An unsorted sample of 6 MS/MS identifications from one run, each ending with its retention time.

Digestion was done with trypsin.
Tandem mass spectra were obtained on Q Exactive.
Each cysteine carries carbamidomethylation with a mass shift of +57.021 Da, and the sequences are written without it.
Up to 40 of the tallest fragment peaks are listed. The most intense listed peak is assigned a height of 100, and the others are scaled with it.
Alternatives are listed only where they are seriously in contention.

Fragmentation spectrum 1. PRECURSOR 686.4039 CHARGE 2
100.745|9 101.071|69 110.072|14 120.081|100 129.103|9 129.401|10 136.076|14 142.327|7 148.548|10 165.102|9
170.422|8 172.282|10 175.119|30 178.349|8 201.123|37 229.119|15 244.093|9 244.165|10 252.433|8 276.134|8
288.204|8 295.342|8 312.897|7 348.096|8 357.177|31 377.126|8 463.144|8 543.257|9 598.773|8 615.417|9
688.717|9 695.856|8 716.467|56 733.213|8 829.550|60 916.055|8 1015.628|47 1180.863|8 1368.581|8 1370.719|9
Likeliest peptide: LDQWLTTILLR
Reliability: confident, 99%
Close rivals: none
Annotation: 101.071 = imm. Q | 829.550 = y7 | 716.467 = y6 | 1015.628 = y8 | 201.123 = a2 | 357.177 = b3 | 175.119 = y1 | 229.119 = b2 | 244.093 = internal DQ | 543.257 = b4 | 615.417 = y5 | 288.204 = y2
Eluted at 101.4 min

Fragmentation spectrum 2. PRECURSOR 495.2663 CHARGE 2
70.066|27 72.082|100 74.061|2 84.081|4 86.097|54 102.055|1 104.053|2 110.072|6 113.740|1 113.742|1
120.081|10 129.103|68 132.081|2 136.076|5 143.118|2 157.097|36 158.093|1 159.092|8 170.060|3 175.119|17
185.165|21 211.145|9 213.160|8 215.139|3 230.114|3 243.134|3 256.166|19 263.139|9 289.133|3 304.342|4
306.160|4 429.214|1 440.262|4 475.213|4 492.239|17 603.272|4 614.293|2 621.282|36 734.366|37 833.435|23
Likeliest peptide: GVVLEWMR
Reliability: confident, 99%
Close rivals: none
Annotation: 72.082 = imm. V | 129.103 = a2 | 86.097 = imm. L/I | 734.366 = y5 | 621.282 = y4 | 157.097 = b2 | 833.435 = y6 | 185.165 = internal VL-28 | 256.166 = b3 | 492.239 = y3 | 175.119 = y1 | 159.092 = imm. W | 213.160 = internal VL | 475.213 = y3-17 | 603.272 = y4-18 | 306.160 = y2 | 289.133 = y2-17 | 243.134 = internal LE | 215.139 = internal LE-28 | 104.053 = imm. M | 158.093 = y1-17 | 429.214 = internal LEW | 102.055 = imm. E
Eluted at 75.7 min

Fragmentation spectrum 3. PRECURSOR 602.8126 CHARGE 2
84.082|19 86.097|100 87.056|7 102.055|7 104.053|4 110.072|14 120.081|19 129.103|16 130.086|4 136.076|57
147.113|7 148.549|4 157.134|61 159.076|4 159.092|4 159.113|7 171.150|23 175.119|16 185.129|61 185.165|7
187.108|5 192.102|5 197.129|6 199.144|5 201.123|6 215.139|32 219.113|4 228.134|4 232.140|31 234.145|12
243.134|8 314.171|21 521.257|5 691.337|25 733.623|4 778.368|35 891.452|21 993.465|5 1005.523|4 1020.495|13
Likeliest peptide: ALELSGSSIDGR
Reliability: confident, 99%
Close rivals: none
Annotation: 86.097 = imm. L/I | 157.134 = a2 | 185.129 = b2 | 778.368 = y8 | 215.139 = internal LE-28 | 232.140 = y2 | 691.337 = y7 | 314.171 = b3 | 891.452 = y9 | 175.119 = y1 | 1020.495 = y10 | 243.134 = internal LE | 102.055 = imm. E | 201.123 = internal LS
Eluted at 53.0 min

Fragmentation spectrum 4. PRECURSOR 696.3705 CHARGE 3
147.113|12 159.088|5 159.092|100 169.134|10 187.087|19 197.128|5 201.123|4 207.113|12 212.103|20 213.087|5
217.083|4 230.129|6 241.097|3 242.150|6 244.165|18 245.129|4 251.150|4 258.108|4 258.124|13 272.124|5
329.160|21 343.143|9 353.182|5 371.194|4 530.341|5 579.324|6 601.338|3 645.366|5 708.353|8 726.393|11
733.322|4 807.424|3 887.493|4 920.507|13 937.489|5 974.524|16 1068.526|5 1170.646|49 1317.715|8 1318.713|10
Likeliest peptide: LHSQLFPNMVLVESTFPK
Reliability: confident, 99%
Close rivals: none
Annotation: 244.165 = y2 | 920.507 = y8 | 147.113 = y1 | 726.393 = b6 | 708.353 = y6 | 579.324 = b5 | 937.489 = b8 | 1068.526 = b9 | 251.150 = b2 | 807.424 = y7
Eluted at 91.1 min

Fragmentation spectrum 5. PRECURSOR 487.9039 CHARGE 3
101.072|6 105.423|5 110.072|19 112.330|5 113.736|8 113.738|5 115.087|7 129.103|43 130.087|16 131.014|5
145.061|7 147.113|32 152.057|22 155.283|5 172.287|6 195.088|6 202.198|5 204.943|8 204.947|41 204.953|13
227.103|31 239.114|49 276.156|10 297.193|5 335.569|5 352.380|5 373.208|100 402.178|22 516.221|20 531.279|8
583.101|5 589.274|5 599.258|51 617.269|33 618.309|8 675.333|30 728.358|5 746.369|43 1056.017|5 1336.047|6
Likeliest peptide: THYNTVAGSGTPEK
Reliability: confident, 99%
Close rivals: none
Annotation: 373.208 = y3 | 599.258 = b5-18 | 239.114 = b2 | 746.369 = y8 | 129.103 = y1-18 | 617.269 = b5 | 147.113 = y1 | 227.103 = internal PE | 675.333 = y7 | 402.178 = b3 | 516.221 = b4 | 110.072 = imm. H | 130.087 = y1-17 | 276.156 = y2 | 531.279 = y5 | 618.309 = y6 | 145.061 = internal GS | 728.358 = y8-18 | 589.274 = a5
Eluted at 26.6 min

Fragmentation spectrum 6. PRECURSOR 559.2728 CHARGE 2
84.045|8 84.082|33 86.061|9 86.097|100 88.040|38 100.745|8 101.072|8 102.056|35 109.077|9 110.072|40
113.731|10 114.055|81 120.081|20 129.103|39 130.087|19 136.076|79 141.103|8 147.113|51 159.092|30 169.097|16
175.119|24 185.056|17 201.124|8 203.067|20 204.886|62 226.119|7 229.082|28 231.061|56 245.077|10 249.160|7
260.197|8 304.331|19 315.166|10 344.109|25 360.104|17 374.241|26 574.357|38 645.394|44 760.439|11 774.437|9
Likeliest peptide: (+42.01)-ADDEASINIK
Reliability: confident, 99%
Close rivals: none
Annotation: 86.097 = imm. L/I | 114.055 = b1 | 231.061 = internal DD | 147.113 = y1 | 645.394 = y6 | 129.103 = y1-18 | 88.040 = imm. D | 574.357 = y5 | 102.056 = imm. E | 84.082 = imm. K-17 | 229.082 = b2 | 374.241 = y3 | 344.109 = b3 | 203.067 = internal DD-28 | 130.087 = y1-17 | 360.104 = internal DDE | 245.077 = internal DE | 315.166 = internal SIN | 774.437 = y7 | 86.061 = a1 | 84.045 = imm. E-18 | 260.197 = y2 | 201.124 = internal SI
Eluted at 52.4 min